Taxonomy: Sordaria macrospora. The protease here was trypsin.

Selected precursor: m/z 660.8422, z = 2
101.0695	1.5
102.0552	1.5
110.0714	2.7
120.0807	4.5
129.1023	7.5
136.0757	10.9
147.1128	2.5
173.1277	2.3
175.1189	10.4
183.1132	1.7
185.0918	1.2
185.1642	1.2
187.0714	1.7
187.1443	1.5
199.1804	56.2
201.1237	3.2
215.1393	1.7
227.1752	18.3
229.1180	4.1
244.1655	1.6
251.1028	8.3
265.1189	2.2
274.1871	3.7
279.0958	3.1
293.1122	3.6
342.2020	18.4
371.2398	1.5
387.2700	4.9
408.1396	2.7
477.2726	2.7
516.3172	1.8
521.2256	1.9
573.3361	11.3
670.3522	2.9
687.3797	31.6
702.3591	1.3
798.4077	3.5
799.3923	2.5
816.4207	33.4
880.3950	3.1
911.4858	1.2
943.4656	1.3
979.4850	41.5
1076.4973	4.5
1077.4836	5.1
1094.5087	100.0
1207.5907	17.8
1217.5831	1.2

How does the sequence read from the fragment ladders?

Precursor (2+) at m/z 660.8422: neutral mass 1319.670 Da.

For the y series, read from the C-terminus and start from water plus a proton (19.018):
y1 175.1189: +156.1011 = R
y2 274.1871: +99.0682 = V
y3 387.2700: +113.0829 = L/I
y4 516.3172: +129.0472 = E
y5 573.3361: +57.0189 = G
y6 687.3797: +114.0436 = N
y7 816.4207: +129.0410 = E
y8 979.4850: +163.0643 = Y
y9 1094.5087: +115.0237 = D
y10 1207.5907: +113.0820 = L/I
From the last y ion up to MH+: 113.09 = L/I

The b ions, taken from the N-terminus, build up from a proton (1.007):
b2 227.1752: +226.1679 = maybe L/I + L/I
b3 342.2020: +115.0268 = D

Calculated mass 1319.672 Da; matched peptide ILDYENGEIVR. The steps do not tell L from I, so the letters chosen there are not shown by the ladders.

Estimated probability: 99%
Assignments:
- Imm-E, 102.06
- Imm-Y, 136.08
- y1, 175.12
- internal-GE, 187.07
- a2, 199.18
- internal-LD-28, 201.12
- b2, 227.18
- internal-LD, 229.12
- internal-DY-28, 251.10
- internal-YE-28, 265.12
- y2, 274.19
- internal-DY, 279.10
- internal-YE, 293.11
- b3, 342.20
- y3, 387.27
- internal-DYE, 408.14
- y4, 516.32
- internal-LDYE, 521.23
- y5, 573.34
- y6-17, 670.35
- y6, 687.38
- y7-18, 798.41
- y7-17, 799.39
- y7, 816.42
- y8, 979.49
- y9-18, 1076.50
- y9-17, 1077.48
- y9, 1094.51
- y10, 1207.59